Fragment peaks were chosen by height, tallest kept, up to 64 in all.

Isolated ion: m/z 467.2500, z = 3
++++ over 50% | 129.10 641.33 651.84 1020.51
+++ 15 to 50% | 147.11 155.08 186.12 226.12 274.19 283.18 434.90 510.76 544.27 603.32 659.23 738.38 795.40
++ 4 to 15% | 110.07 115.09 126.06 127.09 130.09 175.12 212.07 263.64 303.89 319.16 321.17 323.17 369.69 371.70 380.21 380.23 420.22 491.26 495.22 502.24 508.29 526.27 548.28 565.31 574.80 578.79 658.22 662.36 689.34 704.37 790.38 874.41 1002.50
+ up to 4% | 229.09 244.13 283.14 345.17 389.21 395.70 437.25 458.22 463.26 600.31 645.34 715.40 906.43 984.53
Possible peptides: {"PPGKPQGPPPQGDK": "99%"}
PTMs: none; Formula: C62H98N18O19; Theoretical neutral mass: 1398.7256 Da; Precursor mass error: +1.9 ppm; Cleavages seen: 10 of 13; Residues the ladder does not order: P5-Q6, P10-Q11, G12-D13
Ions assigned:
- y1, 147.11
- y3, 319.16
- y5, 544.27
- y6, 641.33
- y6++, 321.17
- y7, 738.38
- y7++, 369.69
- y8, 795.40
- y10, 1020.51
- y10++, 510.76
- y11++, 574.80
- y12++, 603.32
- y13++, 651.84
- y13+++, 434.90
- b4, 380.23
- b7, 662.36
- b8++, 380.21
- y1-H2O, 129.10
- y1-NH3, 130.09
- y2-H2O, 244.13
- y9-NH3, 906.43
- y10-H2O, 1002.50
- y10-NH3++, 502.24
- b7-NH3, 645.34
- b7-NH3++, 323.17
- b8-NH3++, 371.70
- b9-NH3++, 420.22
- internal-PG-CO, 127.09
- internal-PG, 155.08
- internal-GK, 186.12
- internal-PQ, 226.12
- internal-PQG, 283.14
- internal-PGK, 283.18
- internal-PPQGD, 495.22
- internal-PGKPQ, 508.29
- internal-PGKPQG, 565.31

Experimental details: The biological material was derived from Homo sapiens. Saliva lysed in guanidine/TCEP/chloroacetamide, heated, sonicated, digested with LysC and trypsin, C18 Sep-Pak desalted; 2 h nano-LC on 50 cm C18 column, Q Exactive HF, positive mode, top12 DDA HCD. Recorded for this sample: material: stimulated saliva; extract: LysC and trypsin digest; method: nano-LC C18 reversed phase, Q Exactive HF, top12 DDA HCD. Which fragmentation method? HCD.